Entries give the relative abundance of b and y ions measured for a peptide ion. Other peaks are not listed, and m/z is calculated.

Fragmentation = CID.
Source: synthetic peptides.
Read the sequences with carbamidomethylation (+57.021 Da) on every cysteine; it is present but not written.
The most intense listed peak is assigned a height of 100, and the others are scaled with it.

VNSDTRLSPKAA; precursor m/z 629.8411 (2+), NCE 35
214.12 (2) <b2>
301.15 (3) <b3>
386.24 (17) <y4>
416.18 (5) <b4>
422.26 (4) <y8(2+)>
473.27 (7) <y5>
479.77 (3) <y9(2+)>
485.75 (2) <b9(2+)>
517.23 (5) <b5>
523.29 (8) <y10(2+)>
549.80 (20) <b10(2+)>
580.31 (7) <y11(2+)>
585.32 (100) <b11(2+)>
586.36 (33) <y6>
673.33 (4) <b6>
742.46 (3) <y7>
786.41 (9) <b7>
843.50 (10) <y8>
873.44 (57) <b8>
958.53 (2) <y9>
970.50 (2) <b9>
1045.56 (6) <y10>
1098.59 (3) <b10>

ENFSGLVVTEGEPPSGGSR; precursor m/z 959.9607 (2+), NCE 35
376.19 (2) <y4>
463.23 (1) <y5>
560.28 (2) <y6>
586.78 (2) <y12(2+)>
648.30 (2) <b6>
657.33 (100) <y7>
747.37 (7) <b7>
764.88 (1) <y16(2+)>
786.37 (7) <y8>
838.42 (3) <y17(2+)>
843.40 (25) <y9>
846.44 (7) <b8>
895.44 (1) <y18(2+)>
947.48 (4) <b9>
972.44 (7) <y10>
1073.49 (28) <y11>
1076.53 (9) <b10>
1133.55 (5) <b11>
1172.55 (25) <y12>
1262.59 (65) <b12>
1271.62 (9) <y13>
1359.64 (1) <b13>
1441.73 (2) <y15>
1528.76 (2) <y16>
1543.73 (2) <b15>
1600.75 (1) <b16>

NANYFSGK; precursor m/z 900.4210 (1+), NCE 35
291.17 (12) <y3>
300.13 (7) <b3>
438.23 (45) <y4>
463.19 (30) <b4>
601.30 (48) <y5>
610.26 (18) <b5>
697.29 (21) <b6>
715.34 (100) <y6>
754.32 (16) <b7>
786.38 (20) <y7>

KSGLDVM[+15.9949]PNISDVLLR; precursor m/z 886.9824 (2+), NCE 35
500.36 (24) <y4>
501.27 (24) <b5>
600.34 (12) <b6>
702.41 (12) <y6>
747.37 (15) <b7>
815.50 (6) <y7>
822.93 (6) <y15(2+)>
929.54 (3) <y8>
1026.59 (100) <y9>
1173.63 (27) <y10>
1272.70 (30) <y11>
1273.61 (27) <b12>
1387.72 (9) <y12>